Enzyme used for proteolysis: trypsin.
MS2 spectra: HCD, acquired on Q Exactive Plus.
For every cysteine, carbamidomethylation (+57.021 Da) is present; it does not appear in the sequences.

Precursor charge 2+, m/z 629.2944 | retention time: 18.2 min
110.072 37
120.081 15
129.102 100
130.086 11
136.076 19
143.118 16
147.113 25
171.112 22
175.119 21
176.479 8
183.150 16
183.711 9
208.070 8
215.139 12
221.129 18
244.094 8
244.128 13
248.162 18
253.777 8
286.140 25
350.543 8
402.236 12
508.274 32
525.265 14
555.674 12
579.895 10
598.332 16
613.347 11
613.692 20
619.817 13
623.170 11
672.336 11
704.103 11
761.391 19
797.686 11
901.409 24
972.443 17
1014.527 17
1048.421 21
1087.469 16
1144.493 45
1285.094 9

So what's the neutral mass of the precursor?
Mass (neutral) 1256.574 Da, computed as (m/z − 1.00728) × 2.

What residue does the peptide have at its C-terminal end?
K, lysine.

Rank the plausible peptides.
LGN(deam)ADNFNYTK [0.90]

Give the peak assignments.
147.11 (y1), 248.16 (y2), 525.27 (y4), 672.34 (y5), 901.41 (y7), 972.44 (y8), 1087.47 (y9), 1144.49 (y10), 171.11 (b2), 286.14 (b3), 129.10 (y1-H2O), 130.09 (y1-NH3), 143.12 (a2), 244.09 (int GN(deam)A), 120.08 (imm. F), 136.08 (imm. Y)

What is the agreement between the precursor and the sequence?
Compared with the calculated m/z (629.2909), the error amounts to +5.5 ppm.

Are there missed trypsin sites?
None present.